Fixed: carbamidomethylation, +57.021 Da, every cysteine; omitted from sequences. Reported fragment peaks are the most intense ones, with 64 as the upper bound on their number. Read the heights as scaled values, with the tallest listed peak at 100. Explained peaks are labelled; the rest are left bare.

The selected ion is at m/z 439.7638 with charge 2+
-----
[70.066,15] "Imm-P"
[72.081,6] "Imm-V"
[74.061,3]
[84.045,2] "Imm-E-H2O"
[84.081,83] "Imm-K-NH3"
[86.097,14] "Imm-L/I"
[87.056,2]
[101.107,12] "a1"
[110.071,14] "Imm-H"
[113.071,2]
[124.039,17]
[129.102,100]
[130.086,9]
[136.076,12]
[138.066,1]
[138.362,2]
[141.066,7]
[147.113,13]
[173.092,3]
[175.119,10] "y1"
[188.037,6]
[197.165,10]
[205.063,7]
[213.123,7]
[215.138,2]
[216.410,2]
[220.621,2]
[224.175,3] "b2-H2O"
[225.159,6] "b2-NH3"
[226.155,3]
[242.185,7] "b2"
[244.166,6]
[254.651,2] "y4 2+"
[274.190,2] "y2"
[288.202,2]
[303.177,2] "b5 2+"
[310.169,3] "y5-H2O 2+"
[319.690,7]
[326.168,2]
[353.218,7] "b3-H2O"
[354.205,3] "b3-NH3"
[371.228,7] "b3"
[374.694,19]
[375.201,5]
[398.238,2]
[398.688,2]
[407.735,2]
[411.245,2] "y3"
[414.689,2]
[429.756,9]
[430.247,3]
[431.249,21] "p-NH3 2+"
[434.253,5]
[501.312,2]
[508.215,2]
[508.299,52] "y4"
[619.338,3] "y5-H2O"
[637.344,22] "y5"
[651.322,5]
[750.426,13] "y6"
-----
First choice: KLEPHVR (near certain)
Theoretical neutral mass: 877.5134 Da
Error: -0.4 ppm
Intensity explained: 52%
Cleavages seen: 6 of 6
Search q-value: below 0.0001
Protein: E1 ubiquitin-activating enzyme (A0A7M7T829)
Location: 1018-1024
Protein's organism: Nasonia vitripennis
Precursor neutral mass: 877.513 Da

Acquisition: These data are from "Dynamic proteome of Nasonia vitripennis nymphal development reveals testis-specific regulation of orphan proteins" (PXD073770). The material is from Nasonia vitripennis. Digestion was done with trypsin. Acquired on Q Exactive HF.